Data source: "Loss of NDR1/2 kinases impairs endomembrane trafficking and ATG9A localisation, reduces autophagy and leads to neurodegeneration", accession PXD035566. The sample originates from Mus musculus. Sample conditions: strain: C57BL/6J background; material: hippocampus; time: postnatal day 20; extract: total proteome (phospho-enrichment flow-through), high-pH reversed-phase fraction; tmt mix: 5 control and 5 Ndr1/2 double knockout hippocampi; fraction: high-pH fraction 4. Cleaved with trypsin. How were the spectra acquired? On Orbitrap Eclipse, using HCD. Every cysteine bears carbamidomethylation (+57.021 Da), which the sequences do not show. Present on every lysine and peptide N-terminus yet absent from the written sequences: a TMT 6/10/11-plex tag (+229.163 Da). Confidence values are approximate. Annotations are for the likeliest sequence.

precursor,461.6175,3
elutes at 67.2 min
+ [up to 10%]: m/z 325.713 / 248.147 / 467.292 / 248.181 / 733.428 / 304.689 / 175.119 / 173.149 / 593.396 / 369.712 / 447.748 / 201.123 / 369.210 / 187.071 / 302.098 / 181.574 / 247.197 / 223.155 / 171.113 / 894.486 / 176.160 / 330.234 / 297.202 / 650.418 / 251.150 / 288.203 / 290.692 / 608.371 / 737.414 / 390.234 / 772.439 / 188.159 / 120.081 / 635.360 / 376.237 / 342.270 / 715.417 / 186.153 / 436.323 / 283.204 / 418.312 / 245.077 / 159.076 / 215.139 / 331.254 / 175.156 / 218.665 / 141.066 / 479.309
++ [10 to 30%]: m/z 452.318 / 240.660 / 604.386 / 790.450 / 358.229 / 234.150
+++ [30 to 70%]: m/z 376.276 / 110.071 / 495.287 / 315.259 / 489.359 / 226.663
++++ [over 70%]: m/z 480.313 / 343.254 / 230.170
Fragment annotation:
- 376.276: y1 +K
- 489.359: y2 +L
- 604.386: y3 +D
- 733.428: y4 +E
- 790.450: y5 +G
- 343.254: b1 +I
- 480.313: b2 +H
- 240.660: b2^2
- 593.396: b3 +L
- 297.202: b3^2
- 650.418: b4 +G
- 325.713: b4^2
- 390.234: b5^2 +E
- 894.486: b6 +D
- 447.748: b6^2
- 715.417: y4-18
- 772.439: y5-18
- 495.287: b7-18^2
- 315.259: a1
- 452.318: a2
- 159.076: GE-28 internal
- 171.113: LG internal
- 187.071: GE internal
- 223.155: HL-28 internal
- 245.077: ED internal
- 251.150: HL internal
- 302.098: GED internal
- 110.071: Imm-H
- 230.170: cleaved tag
Peptide call: IHLGEDLK
Probability correct: 99%
Runners-up: -
Calculated monoisotopic mass: 1381.8335 Da
Mass error: -2.0 ppm
Bonds covered: 7 of 7
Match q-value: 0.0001
Species: Mus musculus
Measured neutral mass: 1381.831 Da
Residues the ladder does not order: none